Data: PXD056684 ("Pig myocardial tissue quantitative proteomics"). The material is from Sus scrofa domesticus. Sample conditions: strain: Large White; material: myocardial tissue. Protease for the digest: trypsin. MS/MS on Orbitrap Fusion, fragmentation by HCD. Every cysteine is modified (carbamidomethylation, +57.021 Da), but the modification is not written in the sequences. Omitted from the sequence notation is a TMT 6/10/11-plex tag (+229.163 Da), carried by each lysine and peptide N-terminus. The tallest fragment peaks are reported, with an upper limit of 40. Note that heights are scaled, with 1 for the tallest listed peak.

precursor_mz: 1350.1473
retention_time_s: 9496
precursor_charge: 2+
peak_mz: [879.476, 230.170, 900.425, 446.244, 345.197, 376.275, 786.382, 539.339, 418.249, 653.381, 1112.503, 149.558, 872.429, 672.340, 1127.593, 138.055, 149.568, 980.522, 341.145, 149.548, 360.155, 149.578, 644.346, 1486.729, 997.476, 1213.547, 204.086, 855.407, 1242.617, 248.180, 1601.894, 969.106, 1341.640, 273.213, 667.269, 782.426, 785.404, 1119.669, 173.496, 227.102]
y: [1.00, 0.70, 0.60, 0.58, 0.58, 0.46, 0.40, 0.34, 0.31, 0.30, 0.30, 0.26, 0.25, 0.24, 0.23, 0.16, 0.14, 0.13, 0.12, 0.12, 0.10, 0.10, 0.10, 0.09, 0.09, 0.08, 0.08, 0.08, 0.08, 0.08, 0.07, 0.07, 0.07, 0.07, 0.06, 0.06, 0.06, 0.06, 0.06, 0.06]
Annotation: 227.102 int PE | 230.170 whole tag | 341.145 int PEN | 345.197 b(1) | 360.155 int PFD | 376.275 y(1) | 418.249 a(2) | 446.244 b(2) | 539.339 y(2) | 644.346 a(4) | 653.381 y(3) | 667.269 int PENNPD | 672.340 b(4) | 782.426 y(4) | 786.382 b(5) | 872.429 a(6) | 879.476 y(5) | 900.425 b(6) | 980.522 y(6) | 997.476 b(7) | 1112.503 b(8) | 1127.593 y(7) | 1213.547 b(9) | 1242.617 y(8) | 1341.640 parent-NH3++ | 1486.729 y(10)
Proposed peptide: DTPENNPDTPFDFTPENYK - confident, 99%
Modifications: only the fixed ones
Mass error: -0.1 ppm
Share of listed intensity explained: 84%
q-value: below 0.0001
Neutral mass: 2698.280 Da
Stretches of unproven order: P3-E4, P10-F11